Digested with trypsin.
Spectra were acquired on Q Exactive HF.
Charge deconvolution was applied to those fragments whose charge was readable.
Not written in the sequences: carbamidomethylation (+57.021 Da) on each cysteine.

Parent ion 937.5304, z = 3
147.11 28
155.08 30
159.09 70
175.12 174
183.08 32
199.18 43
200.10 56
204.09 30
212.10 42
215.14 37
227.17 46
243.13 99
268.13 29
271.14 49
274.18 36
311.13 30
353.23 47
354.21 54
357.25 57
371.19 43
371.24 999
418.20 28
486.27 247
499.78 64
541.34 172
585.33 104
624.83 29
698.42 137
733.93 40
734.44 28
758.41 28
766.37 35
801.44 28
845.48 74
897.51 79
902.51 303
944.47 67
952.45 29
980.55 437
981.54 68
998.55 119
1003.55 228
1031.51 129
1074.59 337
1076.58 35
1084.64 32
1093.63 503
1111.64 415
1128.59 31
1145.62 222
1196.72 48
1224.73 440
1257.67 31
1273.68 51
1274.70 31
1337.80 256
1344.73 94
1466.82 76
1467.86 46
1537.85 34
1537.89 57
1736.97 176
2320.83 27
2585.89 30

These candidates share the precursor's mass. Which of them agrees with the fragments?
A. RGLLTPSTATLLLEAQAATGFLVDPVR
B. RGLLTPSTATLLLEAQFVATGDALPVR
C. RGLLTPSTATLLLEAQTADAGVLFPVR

Answer: A
How many b and y ions match? 23 for A, 15 for B and 15 for C.

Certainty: secure
Identified fragments:
y1: 175.12
y2: 274.18
y3: 371.24
y4: 486.27
y5: 585.33
y6: 698.42
y7: 845.48
y8: 902.51
y9: 1003.55
y10: 1074.59
y11: 1145.62
y12: 1273.68
y13: 1344.73
b5: 541.34
b9: 897.51
b10: 998.55
b10²⁺: 499.78
b11: 1111.64
b12: 1224.73
b13: 1337.80
b14²⁺: 733.93
b15: 1537.89
b17: 1736.97
y3-H2O: 353.23
y3-NH3: 354.21
y11-NH3: 1128.59
b10-H2O: 980.55
b10-NH3: 981.54
b11-H2O: 1093.63
a12: 1196.72
int(LL-CO): 199.18
int(AQ): 200.10
int(LT): 215.14
int(LL): 227.17
int(LE): 243.13
int(AQA): 271.14